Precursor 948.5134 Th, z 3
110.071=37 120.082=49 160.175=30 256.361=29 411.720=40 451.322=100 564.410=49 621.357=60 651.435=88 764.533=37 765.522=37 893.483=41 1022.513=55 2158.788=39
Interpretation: (tmtpro)-SASANSAEAGGDTVTLDDILSLK(tmtpro)
Match probability: 0.90
Lower-ranked matches: none close
Mods: a TMTpro tag on the N-terminus and a TMTpro tag on K23; Monoisotopic mass: 2842.5057 Da; Error: +4.5 ppm; Bonds covered: 7 of 22; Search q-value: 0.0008; Protein: Transcription factor 20 (Tcf20, Q9EPQ8); Position in protein: 1395-1417; Protein's organism: Mus musculus; Precursor neutral mass: 2842.518 Da
Identified fragments:
y1+: 451.322
y3+: 651.435
b4+: 621.357
b8+: 1022.513
y2+: 564.410
b7+: 893.483
y4+: 764.533

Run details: Biological source: Mus musculus. Conditions of this sample: material: medial prefrontal cortex. Proteolysis was carried out with trypsin. Mass spectrometer used: Orbitrap Fusion Lumos.